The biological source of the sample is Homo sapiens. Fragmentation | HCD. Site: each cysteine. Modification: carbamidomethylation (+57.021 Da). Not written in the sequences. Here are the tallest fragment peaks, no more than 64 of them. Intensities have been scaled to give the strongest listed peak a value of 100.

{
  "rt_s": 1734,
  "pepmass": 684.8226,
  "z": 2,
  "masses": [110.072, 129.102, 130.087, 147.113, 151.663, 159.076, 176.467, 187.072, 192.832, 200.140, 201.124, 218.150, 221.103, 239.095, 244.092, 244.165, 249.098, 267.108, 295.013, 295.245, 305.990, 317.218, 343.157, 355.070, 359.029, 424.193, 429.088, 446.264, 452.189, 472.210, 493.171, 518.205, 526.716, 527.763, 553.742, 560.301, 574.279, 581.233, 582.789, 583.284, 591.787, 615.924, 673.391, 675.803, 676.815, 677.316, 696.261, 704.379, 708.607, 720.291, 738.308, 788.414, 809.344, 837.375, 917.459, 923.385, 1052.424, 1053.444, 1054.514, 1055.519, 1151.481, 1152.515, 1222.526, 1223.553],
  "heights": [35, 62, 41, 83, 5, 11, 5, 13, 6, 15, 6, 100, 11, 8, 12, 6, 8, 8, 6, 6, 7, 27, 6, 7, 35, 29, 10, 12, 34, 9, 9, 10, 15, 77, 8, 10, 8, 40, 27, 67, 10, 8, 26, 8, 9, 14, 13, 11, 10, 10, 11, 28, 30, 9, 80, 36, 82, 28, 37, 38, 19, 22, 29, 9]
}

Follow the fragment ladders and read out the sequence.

Charge 2+ and m/z 684.8226 put the neutral mass of the precursor at 1367.631 Da.

y ions in order from the C-terminus, measured from water plus a proton (19.018):
y1 147.113: +128.095 = K
y2 218.150: +71.037 = A
y3 317.218: +99.068 = V
y4 446.264: +129.046 = E
y5 560.301: +114.037 = N
y6 673.391: +113.090 = L/I
y7 788.414: +115.023 = D
y8 917.459: +129.045 = E
y9 1054.514: +137.055 = H
Spacing between the final y ion and MH+: 314.12 = a gap consistent with Q + W

b series from the N-terminal end, starting value H+ (1.007):
b(n) 187.072: +186.065 = a gap consistent with W, or A + D, or E + G
b(n) 452.189: +265.117 = a gap consistent with H + Q
b(n) 581.233: +129.044 = E
b(n) 696.261: +115.028 = D
b(n) 809.344: +113.083 = L/I
b(n) 923.385: +114.041 = N
b(n) 1052.424: +129.039 = E
b(n) 1151.481: +99.057 = V
b(n) 1222.526: +71.045 = A
Taking water and the last b ion from MH+ leaves 128.10 = K

From b 187.072, y 1054.514 and the neutral mass: 128.06 = Q

These steps get as far as <gap 186.065>QHEDLNEVAK, leaving the gaps open. Leu and Ile weigh the same, so both are written L.

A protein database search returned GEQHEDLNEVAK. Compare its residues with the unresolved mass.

186.065 Da is GE, whose residues add up to 186.064.
Whole peptide: calculated 1367.632 Da, measured 1367.631.

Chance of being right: 99%
Peak identities: 110.072 is Imm-H | 129.102 is y1-H2O | 130.087 is y1-NH3 | 147.113 is y1 | 159.076 is a2 | 187.072 is b2 | 200.140 is y2-H2O | 201.124 is y2-NH3 | 218.150 is y2 | 244.092 is internal-NE | 249.098 is internal-HE-H2O | 267.108 is internal-HE | 317.218 is y3 | 424.193 is a4 | 446.264 is y4 | 452.189 is b4 | 518.205 is b9-NH3++ | 526.716 is b9++ | 527.763 is y9++ | 560.301 is y5 | 581.233 is b5 | 582.789 is y10-H2O++ | 583.284 is y10-NH3++ | 591.787 is y10++ | 673.391 is y6 | 696.261 is b6 | 788.414 is y7 | 809.344 is b7 | 917.459 is y8 | 923.385 is b8 | 1052.424 is b9 | 1054.514 is y9 | 1055.519 is y9 isotope | 1151.481 is b10 | 1222.526 is b11